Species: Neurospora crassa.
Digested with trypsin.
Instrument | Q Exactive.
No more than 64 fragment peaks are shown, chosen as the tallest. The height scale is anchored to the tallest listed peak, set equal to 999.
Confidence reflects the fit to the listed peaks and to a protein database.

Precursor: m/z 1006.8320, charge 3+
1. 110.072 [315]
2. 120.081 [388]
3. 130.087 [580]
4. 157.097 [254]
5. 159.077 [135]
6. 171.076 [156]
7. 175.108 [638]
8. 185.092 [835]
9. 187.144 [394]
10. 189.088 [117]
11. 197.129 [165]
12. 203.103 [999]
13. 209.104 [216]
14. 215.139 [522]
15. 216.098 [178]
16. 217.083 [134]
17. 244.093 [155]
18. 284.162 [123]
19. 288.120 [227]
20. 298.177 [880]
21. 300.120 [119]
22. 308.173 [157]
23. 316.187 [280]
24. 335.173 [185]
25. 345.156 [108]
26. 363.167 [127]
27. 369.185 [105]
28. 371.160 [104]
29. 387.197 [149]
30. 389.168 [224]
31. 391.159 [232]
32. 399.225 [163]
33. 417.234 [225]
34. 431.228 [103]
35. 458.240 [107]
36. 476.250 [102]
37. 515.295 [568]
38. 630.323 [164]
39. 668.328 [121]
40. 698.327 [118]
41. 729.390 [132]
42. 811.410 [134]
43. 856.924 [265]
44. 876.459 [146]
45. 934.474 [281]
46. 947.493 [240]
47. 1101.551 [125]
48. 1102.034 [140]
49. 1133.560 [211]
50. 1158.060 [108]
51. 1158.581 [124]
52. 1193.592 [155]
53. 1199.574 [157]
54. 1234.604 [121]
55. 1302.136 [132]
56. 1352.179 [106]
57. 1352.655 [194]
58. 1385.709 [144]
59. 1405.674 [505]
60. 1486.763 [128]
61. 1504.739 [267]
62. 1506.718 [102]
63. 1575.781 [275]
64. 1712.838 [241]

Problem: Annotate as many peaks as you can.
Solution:
515.30: y(4)
630.32: y(5) +D
729.39: y(6) +V
876.46: y(7) +F
947.49: y(8) +A
1133.56: y(10) +GE
1234.60: y(11) +T
1405.67: y(13) +GN
1504.74: y(14) +V
1575.78: y(15) +A
1712.84: y(16) +H
856.92: y(16)++
1193.59: y(22)++
203.10: b(2) +TT
316.19: b(3) +I
417.23: b(4) +T
130.09: y(1)-NH3
185.09: b(2)-H2O
298.18: b(3)-H2O
399.23: b(4)-H2O
934.47: b(18)-H2O++
175.11: a(2)
157.10: int VG
159.08: int TG
171.08: int TS-H2O
187.14: int TI-CO
189.09: int TS
197.13: int TI-H2O
209.10: int HA
215.14: int TI
216.10: int NT
217.08: int SE
244.09: int NE
288.12: int SEA
308.17: int VHA
389.17: int TSEA
391.16: int NEF
110.07: immonium H
120.08: immonium F

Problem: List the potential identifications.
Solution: TTITSEAINEFVHAVGNTGEAFVDRPDK [99%]

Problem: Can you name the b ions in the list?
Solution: b2, b3 and b4.